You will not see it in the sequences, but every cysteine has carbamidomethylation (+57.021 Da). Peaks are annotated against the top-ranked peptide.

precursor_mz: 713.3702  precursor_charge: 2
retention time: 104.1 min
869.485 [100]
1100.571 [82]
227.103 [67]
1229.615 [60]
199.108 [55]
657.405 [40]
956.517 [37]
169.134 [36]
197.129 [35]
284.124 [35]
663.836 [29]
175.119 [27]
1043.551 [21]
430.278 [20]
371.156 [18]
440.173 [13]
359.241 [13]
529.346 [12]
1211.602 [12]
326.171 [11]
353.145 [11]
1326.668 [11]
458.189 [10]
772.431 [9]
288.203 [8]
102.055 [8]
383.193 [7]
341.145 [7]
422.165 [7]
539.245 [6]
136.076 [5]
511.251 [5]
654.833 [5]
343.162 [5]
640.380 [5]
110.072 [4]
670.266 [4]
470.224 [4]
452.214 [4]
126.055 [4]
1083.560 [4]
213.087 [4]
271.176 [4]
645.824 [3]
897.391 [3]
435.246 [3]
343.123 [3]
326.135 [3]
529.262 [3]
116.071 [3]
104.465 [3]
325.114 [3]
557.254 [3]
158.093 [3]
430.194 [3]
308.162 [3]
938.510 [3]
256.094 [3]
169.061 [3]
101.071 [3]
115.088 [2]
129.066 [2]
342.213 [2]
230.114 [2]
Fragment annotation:
  175.119 y1
  288.203 y2
  359.241 y3
  430.278 y4
  529.346 y5
  657.405 y6
  772.431 y7
  869.485 y8
  435.246 y8 2+
  956.517 y9
  1043.551 y10
  1100.571 y11
  1229.615 y12
  1326.668 y13
  663.836 y13 2+
  197.129 b2
  326.171 b3
  383.193 b4
  470.224 b5
  557.254 b6
  897.391 b9
  158.093 y1-NH3
  271.176 y2-NH3
  342.213 y3-NH3
  640.380 y6-NH3
  938.510 y9-H2O
  1211.602 y12-H2O
  654.833 y13-H2O 2+
  308.162 b3-H2O
  452.214 b5-H2O
  539.245 b6-H2O
  169.134 a2
  529.262 a6
  199.108 internal PE-CO
  213.087 internal PD
  227.103 internal PE
  284.124 internal PEG
  341.145 internal PDQ
  343.162 internal DQV
  371.156 internal PEGS
  458.189 internal PEGSS
  511.251 internal PDQVA
  101.071 immonium Q
  102.055 immonium E
Plausible peptides:
* VPEGSSPDQVAALR 99%
Modifications: none
Calculated monoisotopic mass: 1424.7260 Da
Precursor mass error: -0.1 ppm
Backbone bonds with an ion: 13 of 13
Taxon: Bordetella bronchiseptica
Precursor neutral mass: 1424.726 Da

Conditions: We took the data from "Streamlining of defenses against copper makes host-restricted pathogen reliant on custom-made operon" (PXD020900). Species: Bordetella bronchiseptica. Conditions of this sample: material: cells; medium: Stainer-Scholte medium. Peptides were generated by digestion with trypsin. The mass spectrometer was Q Exactive.